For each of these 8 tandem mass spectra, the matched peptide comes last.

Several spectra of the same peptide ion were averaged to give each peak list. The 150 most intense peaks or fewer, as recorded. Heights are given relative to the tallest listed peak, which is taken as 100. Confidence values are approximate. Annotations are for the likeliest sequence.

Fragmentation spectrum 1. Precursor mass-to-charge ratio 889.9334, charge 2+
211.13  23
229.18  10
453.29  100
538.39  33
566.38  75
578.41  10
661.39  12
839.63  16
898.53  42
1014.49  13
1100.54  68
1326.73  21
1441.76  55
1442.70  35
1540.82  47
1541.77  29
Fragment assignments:
| m/z | ion |
|---|---|
| 211.13 | a2 |
| 453.29 | b4 |
| 538.39 | a5 |
| 566.38 | b5 |
| 661.39 | b6-H2O |
| 839.63 | y15^2 |
| 898.53 | y8 |
| 1100.54 | y10 |
| 1326.73 | y12 |
| 1441.76 | y13 |
| 1442.70 | y13+i |
| 1540.82 | y14 |
| 1541.77 | y14+i |
Candidate sequences:
1. THVDILSDFTPDFGSK, 0.90
Modifications: none

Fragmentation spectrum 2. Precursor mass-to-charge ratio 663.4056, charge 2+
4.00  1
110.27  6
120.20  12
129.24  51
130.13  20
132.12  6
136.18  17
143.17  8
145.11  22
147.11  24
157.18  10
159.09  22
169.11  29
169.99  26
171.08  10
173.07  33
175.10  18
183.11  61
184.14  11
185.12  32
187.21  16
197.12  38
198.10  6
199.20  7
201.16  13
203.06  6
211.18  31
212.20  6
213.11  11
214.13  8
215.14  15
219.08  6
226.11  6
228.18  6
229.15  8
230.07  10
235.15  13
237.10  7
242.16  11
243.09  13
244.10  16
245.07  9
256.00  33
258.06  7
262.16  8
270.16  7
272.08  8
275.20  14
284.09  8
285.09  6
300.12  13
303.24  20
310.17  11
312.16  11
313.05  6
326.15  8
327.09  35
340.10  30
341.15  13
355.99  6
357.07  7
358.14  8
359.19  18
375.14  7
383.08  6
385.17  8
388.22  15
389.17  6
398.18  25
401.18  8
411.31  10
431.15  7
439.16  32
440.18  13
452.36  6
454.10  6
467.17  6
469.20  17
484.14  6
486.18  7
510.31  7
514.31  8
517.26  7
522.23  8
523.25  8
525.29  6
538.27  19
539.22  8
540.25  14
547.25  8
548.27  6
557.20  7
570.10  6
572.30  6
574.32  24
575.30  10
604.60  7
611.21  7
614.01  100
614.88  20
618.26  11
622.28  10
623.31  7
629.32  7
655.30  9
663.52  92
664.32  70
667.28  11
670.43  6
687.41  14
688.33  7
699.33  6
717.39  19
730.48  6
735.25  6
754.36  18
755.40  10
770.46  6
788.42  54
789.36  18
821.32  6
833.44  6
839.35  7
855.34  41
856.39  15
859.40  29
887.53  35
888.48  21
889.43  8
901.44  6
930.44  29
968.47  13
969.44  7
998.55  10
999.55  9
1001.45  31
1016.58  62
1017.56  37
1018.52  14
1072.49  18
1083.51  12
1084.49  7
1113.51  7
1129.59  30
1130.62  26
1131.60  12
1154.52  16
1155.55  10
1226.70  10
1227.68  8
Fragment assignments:
| m/z | ion |
|---|---|
| 147.11 | y1 |
| 169.11 | a2 |
| 197.12 | b2 |
| 258.06 | y2-NH3 |
| 275.20 | y2 |
| 310.17 | b3 |
| 388.22 | y3 |
| 411.31 | a4 |
| 439.16 | b4 |
| 510.31 | a5 |
| 517.26 | y4 |
| 538.27 | b5 |
| 539.22 | b5+i |
| 574.32 | y5 |
| 575.30 | y5+i |
| 614.01 | y11^2 |
| 670.43 | y6-NH3 |
| 687.41 | y6 |
| 688.33 | y6+i |
| 770.46 | y7-H2O |
| 788.42 | y7 |
| 789.36 | y7+i |
| 887.53 | y8 |
| 888.48 | y8+i |
| 998.55 | y9-H2O |
| 1016.58 | y9 |
| 1017.56 | y9+i |
| 1129.59 | y10 |
| 1130.62 | y10+i |
| 1226.70 | y11 |
| 1227.68 | y11+i |
Candidate sequences:
1. VPIEVTIGELKK, 0.99
Modifications: none | Taxon: Zea mays

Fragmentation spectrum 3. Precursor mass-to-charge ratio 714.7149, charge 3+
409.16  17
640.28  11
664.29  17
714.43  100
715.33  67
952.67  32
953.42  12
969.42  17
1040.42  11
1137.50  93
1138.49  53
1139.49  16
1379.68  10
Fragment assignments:
| m/z | ion |
|---|---|
| 409.16 | b4 |
| 640.28 | y5 |
| 664.29 | b7 |
| 952.67 | y18^2 |
| 969.42 | y8 |
| 1040.42 | y9 |
| 1137.50 | y10 |
| 1138.49 | y10+i |
| 1379.68 | y12 |
Candidate sequences:
1. THAVLAAVNKPASELSSYQR, 0.90
Modifications: none

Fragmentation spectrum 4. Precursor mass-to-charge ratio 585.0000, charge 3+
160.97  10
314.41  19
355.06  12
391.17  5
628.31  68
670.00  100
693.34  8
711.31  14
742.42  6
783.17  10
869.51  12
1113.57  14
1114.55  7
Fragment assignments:
| m/z | ion |
|---|---|
| 160.97 | a2 |
| 314.41 | y6^2 |
| 628.31 | y6 |
| 670.00 | y12^2 |
| 783.17 | y14^2 |
| 869.51 | y8 |
| 1113.57 | y10 |
| 1114.55 | y10+i |
Candidate sequences:
1. STILPQEDKIPGIVSR, 0.90
Modifications: none

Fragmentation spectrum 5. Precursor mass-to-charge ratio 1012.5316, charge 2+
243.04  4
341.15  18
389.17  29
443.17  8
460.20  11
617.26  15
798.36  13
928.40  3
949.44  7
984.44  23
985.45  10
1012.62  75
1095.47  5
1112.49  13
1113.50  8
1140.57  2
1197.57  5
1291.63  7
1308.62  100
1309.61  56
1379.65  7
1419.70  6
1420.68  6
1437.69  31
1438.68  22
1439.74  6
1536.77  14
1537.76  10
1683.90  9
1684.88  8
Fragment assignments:
| m/z | ion |
|---|---|
| 341.15 | b4 |
| 460.20 | a5 |
| 798.36 | y8 |
| 984.44 | y10 |
| 985.45 | y10+i |
| 1095.47 | y11-NH3 |
| 1112.49 | y11 |
| 1113.50 | y11+i |
| 1291.63 | y13-NH3 |
| 1308.62 | y13 |
| 1309.61 | y13+i |
| 1419.70 | y14-H2O |
| 1437.69 | y14 |
| 1438.68 | y14+i |
| 1536.77 | y15 |
| 1537.76 | y15+i |
| 1683.90 | y16 |
| 1684.88 | y16+i |
Candidate sequences:
1. VAAVFVEPVQGEGGIHSATR, 0.90
Modifications: none

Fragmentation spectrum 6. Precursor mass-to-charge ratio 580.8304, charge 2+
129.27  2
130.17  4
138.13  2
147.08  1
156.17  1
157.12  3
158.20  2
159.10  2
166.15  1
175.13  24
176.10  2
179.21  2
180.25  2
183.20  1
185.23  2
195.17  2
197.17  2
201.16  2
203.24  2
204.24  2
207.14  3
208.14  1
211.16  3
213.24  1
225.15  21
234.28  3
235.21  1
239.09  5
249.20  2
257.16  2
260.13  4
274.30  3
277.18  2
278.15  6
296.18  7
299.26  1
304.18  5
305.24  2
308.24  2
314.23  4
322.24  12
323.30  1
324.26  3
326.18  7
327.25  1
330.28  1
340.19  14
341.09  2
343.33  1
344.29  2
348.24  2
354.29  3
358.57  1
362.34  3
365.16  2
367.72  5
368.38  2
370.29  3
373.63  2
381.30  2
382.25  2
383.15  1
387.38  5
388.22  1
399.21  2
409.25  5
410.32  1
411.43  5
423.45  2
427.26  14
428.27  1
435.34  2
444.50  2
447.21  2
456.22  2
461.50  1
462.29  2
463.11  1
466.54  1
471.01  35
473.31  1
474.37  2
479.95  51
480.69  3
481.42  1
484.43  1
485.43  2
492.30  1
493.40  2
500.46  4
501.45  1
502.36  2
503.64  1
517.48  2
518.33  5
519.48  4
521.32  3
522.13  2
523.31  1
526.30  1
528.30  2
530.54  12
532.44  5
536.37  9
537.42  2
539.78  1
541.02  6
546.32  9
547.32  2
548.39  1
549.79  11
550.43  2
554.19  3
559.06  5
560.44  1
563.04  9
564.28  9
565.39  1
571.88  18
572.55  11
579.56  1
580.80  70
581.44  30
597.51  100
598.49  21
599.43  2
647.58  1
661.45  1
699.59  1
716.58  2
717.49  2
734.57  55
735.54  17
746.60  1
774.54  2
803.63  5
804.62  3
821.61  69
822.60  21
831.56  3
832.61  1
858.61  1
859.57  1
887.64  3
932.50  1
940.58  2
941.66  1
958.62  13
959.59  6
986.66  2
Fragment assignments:
| m/z | ion |
|---|---|
| 157.12 | y1-H2O |
| 175.13 | y1 or a2 |
| 274.30 | y2 |
| 322.24 | b3-H2O |
| 340.19 | b3 |
| 370.29 | y3-NH3 |
| 387.38 | y3 |
| 388.22 | y3+i |
| 399.21 | a4 |
| 409.25 | b4-H2O |
| 410.32 | b4-H2O+i |
| 427.26 | b4 |
| 428.27 | b4+i |
| 471.01 | y8-H2O^2 |
| 479.95 | y8^2 |
| 500.46 | y4 |
| 501.45 | y4+i |
| 530.54 | y9^2 |
| 546.32 | b5-H2O |
| 547.32 | b5-H2O+i |
| 571.88 | precursor-H2O^2 |
| 597.51 | y5 |
| 598.49 | y5+i |
| 734.57 | y6 |
| 735.54 | y6+i |
| 803.63 | y7-H2O |
| 821.61 | y7 |
| 822.60 | y7+i |
| 887.64 | b8 |
| 958.62 | y8 |
| 959.59 | y8+i |
| 986.66 | b9 |
Candidate sequences:
1. TTHSHPILVR, 0.99
Modifications: none

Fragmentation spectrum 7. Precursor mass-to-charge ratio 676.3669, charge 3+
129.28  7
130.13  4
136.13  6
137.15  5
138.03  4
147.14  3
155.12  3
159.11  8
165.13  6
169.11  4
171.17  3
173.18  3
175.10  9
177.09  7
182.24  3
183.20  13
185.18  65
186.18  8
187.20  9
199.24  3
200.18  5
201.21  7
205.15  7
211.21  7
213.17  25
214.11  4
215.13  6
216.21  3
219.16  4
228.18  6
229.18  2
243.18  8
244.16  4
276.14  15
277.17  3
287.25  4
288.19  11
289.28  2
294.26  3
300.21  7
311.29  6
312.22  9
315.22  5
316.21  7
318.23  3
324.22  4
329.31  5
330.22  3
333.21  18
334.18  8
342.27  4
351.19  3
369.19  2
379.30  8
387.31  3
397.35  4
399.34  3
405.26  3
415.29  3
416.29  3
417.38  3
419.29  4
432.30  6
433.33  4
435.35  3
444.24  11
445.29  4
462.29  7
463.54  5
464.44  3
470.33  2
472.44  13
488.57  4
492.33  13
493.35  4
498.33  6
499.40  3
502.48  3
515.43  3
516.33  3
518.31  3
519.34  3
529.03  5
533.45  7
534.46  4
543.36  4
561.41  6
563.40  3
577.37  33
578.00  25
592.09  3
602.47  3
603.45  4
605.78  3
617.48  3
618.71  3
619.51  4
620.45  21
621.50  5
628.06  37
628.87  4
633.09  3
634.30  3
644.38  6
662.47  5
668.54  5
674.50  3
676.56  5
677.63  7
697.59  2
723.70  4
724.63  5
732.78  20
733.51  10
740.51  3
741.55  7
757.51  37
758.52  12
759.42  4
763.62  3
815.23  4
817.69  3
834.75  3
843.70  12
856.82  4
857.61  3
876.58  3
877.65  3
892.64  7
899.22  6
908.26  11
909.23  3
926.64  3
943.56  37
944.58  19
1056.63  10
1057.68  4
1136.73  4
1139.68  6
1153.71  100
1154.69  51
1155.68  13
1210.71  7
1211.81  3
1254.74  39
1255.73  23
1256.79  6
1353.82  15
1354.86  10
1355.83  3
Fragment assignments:
| m/z | ion |
|---|---|
| 159.11 | immonium W |
| 175.10 | y1 |
| 185.18 | a2 |
| 213.17 | b2 |
| 288.19 | y2 |
| 324.22 | b3-H2O |
| 342.27 | b3 |
| 399.34 | b4 |
| 435.35 | y3 |
| 472.44 | y7^2 |
| 492.33 | y4 |
| 493.35 | y4+i |
| 577.37 | y9^2 |
| 620.45 | y5 |
| 621.50 | y5+i |
| 628.06 | y10^2 |
| 757.51 | y6 |
| 758.52 | y6+i |
| 843.70 | y14^2 |
| 908.26 | y15^2 |
| 943.56 | y7 |
| 944.58 | y7+i |
| 1056.63 | y8 |
| 1057.68 | y8+i |
| 1153.71 | y9 |
| 1154.69 | y9+i |
| 1254.74 | y10 |
| 1255.73 | y10+i |
| 1353.82 | y11 |
| 1354.86 | y11+i |
Candidate sequences:
1. VLEGFQVTPIWHQGFIR, 0.99
Modifications: none | Taxon: Zea mays

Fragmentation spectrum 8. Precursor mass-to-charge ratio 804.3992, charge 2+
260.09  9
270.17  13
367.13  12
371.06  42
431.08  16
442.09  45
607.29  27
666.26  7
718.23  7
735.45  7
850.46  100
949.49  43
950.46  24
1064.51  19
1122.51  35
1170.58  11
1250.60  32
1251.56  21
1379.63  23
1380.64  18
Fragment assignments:
| m/z | ion |
|---|---|
| 607.29 | y5 |
| 850.46 | y8 |
| 949.49 | y9 |
| 950.46 | y9+i |
| 1064.51 | y10 |
| 1250.60 | y12 |
| 1251.56 | y12+i |
| 1379.63 | y13 |
| 1380.64 | y13+i |
Candidate sequences:
1. VEEEGDVATAFTLAR, 0.90
Modifications: none

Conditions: Organism of origin: Zea mays. Fragmented using HCD. Fragment m/z values are accurate only to about 0.5.